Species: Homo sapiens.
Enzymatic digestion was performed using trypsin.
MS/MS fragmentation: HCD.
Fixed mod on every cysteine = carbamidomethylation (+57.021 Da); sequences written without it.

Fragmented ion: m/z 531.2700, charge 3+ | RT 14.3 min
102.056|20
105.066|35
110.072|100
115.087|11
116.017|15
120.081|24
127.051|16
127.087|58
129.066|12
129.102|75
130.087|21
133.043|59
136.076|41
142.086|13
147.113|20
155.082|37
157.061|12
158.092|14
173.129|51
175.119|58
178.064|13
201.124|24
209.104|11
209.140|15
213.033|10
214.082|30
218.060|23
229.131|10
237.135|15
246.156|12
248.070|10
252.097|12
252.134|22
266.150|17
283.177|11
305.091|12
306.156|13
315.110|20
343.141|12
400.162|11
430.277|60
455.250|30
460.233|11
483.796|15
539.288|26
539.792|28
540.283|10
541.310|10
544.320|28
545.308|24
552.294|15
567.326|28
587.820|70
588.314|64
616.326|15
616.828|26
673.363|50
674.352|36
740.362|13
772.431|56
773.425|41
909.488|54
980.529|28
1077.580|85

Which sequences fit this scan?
{"ISCGPPAHVENAIAR": "firm"}

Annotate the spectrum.
ion	m/z
y1	175.12
y2	246.16
y4	430.28
y5	544.32
y6	673.36
y7	772.43
y8	909.49
y8^2+	455.25
y9	980.53
y10	1077.58
y10^2+	539.29
y11^2+	587.82
y12^2+	616.33
b2	201.12
y1-17	158.09
y2-17	229.13
b3-18	343.14
b4-18	400.16
a2	173.13
internal GP-28	127.09
internal GP	155.08
internal AH	209.10
internal HV-28	209.14
internal CG	218.06
internal HV	237.14
internal SC	248.07
internal GPP	252.13
internal PPA	266.15
internal SCG	305.09
internal PAH	306.16
internal CGP	315.11
imm E	102.06
imm H	110.07
imm C(cam)	133.04
y10^2+ M+1	539.79

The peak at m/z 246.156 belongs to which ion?
Assignment for m/z 246.156: y2, i.e. the last 2 residues (AR), charge 1+.

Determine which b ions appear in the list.
b2.

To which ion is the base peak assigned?
The ion imm H gives the peak at m/z 110.072; it corresponds to the immonium ion of histidine.

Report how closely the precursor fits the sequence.
The calculated m/z equals 531.2718; accordingly, the error equals -3.4 ppm.